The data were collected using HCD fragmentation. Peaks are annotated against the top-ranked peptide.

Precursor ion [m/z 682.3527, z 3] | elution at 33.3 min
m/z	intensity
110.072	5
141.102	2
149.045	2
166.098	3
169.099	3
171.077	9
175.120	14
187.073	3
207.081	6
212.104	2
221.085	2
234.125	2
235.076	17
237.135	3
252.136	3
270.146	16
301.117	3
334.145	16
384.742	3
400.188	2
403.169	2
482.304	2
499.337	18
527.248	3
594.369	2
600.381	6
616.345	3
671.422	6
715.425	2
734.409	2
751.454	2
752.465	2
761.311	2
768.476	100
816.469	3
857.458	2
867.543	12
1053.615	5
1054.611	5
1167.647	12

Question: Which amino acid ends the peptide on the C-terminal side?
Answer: The residue is arginine (R).

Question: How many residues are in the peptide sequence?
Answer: The peptide has 20 residues.

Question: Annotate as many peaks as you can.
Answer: 175.120 (y1 +R), 499.337 (y4 +PVK), 600.381 (y5 +T), 671.422 (y6 +A), 768.476 (y7 +P), 384.742 (y7 2+), 867.543 (y8 +V), 1053.615 (y10 +GE), 1167.647 (y11 +N), 235.076 (b2 +M[Oxidation]S), 334.145 (b3 +V), 751.454 (y7-NH3), 171.077 (b2-CH4SO), 270.146 (b3-CH4SO), 403.169 (b4-H2O), 761.311 (b8-H2O), 207.081 (a2), 141.102 (internal-PA-CO), 169.099 (internal-PA), 187.073 (internal-GE), 301.117 (internal-NGE), 1054.611 (y10 M+1)

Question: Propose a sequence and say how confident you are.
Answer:
#1 M[Oxidation]SVSGAETVNGEVPATPVKR (firm, 99%)

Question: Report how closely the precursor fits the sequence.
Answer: Calc. m/z 682.3492, error +5.1 ppm.

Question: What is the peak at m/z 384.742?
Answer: The peak at m/z 384.742 is the ion y7 2+, which here means the last 7 residues (PATPVKR), charge 2+.

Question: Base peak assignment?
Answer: The ion at m/z 768.476 is y7, corresponding to the last 7 residues (PATPVKR), charge 1+.